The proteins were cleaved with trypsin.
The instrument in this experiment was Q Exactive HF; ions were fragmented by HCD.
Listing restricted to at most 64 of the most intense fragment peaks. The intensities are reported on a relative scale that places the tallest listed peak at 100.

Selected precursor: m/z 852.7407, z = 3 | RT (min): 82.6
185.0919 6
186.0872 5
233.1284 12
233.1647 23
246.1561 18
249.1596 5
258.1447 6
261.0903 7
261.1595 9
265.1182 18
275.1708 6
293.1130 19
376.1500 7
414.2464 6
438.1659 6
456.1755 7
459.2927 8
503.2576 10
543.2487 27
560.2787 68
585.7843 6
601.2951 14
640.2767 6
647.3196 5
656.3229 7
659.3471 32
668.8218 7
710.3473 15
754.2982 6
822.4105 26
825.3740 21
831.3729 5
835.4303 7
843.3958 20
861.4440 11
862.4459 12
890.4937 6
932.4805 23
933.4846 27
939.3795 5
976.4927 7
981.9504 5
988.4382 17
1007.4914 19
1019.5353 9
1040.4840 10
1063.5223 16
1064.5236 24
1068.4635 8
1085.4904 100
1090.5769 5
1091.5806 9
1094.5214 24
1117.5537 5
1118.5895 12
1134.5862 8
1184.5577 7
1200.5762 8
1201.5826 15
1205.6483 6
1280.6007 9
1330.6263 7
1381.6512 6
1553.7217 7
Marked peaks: y6 (710.3473) | y7 +D (825.3740) | y8 +Y (988.4382) | y9 +P (1085.4904) | y9++ (543.2487) | y10 +V (1184.5577) | b2 +FI (261.1595) | b9++ (585.7843) | y9-NH3 (1068.4635) | a2 (233.1647) | internal PYD (376.1500)
First choice: FIM[Oxidation]DK[Carbamyl]HPEITTVPYDSYQNAK (confidence 35%); or other (confidence 65%)
Observed mass: 2555.200 Da